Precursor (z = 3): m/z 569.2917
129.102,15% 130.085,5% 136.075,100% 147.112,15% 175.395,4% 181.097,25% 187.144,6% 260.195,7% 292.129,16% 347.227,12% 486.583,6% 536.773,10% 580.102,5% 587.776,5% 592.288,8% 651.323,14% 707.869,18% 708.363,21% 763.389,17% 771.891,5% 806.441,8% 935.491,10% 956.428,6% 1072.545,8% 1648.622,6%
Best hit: YQLTQHESC(cam)VLSLK (confidence 0.99)
Chemical formula: C74H120N20O24S
Calculated monoisotopic mass: 1704.8505 Da
Intensity explained: 76%
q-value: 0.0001
Protein's organism: Caenorhabditis elegans
Neutral mass: 1704.853 Da
Annotated peaks: 147.112 y1 | 260.195 y2 | 347.227 y3 | 806.441 y7 | 935.491 y8 | 1072.545 y9 | 536.773 y9^2 | 651.323 y11^2 | 707.869 y12^2 | 771.891 y13^2 | 292.129 b2 | 129.102 y1-18 | 130.085 y1-17 | 592.288 y10-17^2 | 763.389 y13-17^2 | 136.075 imm Y

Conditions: Species of origin: Caenorhabditis elegans. Sample conditions: material: embryos; treatment: heat stress (26 °C); extract: GFP-Trap immunoprecipitation. Enzymatic digestion was performed using trypsin. Instrument and fragmentation method: Orbitrap Exploris 480, HCD.